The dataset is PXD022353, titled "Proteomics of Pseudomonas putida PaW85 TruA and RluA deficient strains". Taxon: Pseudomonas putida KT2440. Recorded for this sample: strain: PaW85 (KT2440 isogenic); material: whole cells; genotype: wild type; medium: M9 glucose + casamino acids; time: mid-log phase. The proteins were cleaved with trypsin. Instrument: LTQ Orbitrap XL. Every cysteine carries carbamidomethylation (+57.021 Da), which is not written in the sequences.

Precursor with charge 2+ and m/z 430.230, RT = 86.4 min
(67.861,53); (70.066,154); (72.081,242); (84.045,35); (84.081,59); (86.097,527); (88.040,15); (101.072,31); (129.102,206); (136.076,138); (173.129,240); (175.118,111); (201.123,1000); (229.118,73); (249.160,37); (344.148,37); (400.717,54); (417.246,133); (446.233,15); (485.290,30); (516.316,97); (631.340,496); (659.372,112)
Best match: DIDVIER
How sure: very likely
Modifications: none
Elemental formula: C36H62N10O14
Calculated mass: 858.4447 Da
Cleavages seen: 4 of 6
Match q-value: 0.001
Source protein: Gamma-glutamylputrescine oxidase (puuB, Q88K44)
Species: Pseudomonas putida
Interpreted peaks: 72.081 [V immonium], 84.045 [E-H2O immonium], 86.097 [L/I immonium], 88.040 [a1], 175.118 [y1], 201.123 [a2], 229.118 [b2], 344.148 [b3], 417.246 [y3], 516.316 [y4], 631.340 [y5]